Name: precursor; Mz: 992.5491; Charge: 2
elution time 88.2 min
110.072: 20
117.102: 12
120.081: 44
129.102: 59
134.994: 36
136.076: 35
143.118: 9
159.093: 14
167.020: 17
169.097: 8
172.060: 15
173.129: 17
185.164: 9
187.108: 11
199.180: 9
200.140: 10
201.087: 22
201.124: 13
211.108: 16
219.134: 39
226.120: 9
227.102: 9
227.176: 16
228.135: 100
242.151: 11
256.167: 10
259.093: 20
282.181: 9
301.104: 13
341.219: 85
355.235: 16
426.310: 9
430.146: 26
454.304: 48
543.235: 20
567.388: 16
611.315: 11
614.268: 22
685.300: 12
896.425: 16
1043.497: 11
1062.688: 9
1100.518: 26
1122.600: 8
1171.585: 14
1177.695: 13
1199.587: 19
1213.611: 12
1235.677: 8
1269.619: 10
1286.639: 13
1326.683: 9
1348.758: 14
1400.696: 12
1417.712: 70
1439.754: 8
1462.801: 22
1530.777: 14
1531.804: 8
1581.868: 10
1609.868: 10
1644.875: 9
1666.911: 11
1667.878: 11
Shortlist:
1. VQLLIPRIEDGNNFGVSI	99%
Mods: none | Elemental formula: C89H146N24O27 | Share of listed intensity explained: 51% | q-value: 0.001 | Protein: Proteasome activator complex subunit 3 (PSME3, P61289) | Taxon: Homo sapiens | Order not shown by the fragments: V1-Q2, P6-D10, G11-N12, S17-I18
Ions assigned: {"b2": 228.135, "b3": 341.219, "y13": 1417.712, "b4": 454.304, "imm(F)": 120.081, "y2": 219.134, "b13": 1462.801, "b5": 567.388, "internal LL": 227.176, "internal QLL": 355.235, "b2-NH3": 211.108, "b12": 1348.758, "y14": 1530.777, "y2-H2O": 201.124, "b10": 1177.695, "y13-NH3": 1400.696, "b15": 1666.911, "internal VS": 187.108, "internal PRIED": 611.315, "internal QL": 242.151, "a14": 1581.868, "b14": 1609.868, "a2": 200.140, "internal LL-CO": 199.180, "a4": 426.310, "internal VS-H2O": 169.097}

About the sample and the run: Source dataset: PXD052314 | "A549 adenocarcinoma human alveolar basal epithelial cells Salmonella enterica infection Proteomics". Species listed for the study: Escherichia coli and Homo sapiens. Experimental condition: strain: A549; material: cells. No digest: the peptides were measured without adding a protease. Measured on Orbitrap Exploris 480 (HCD).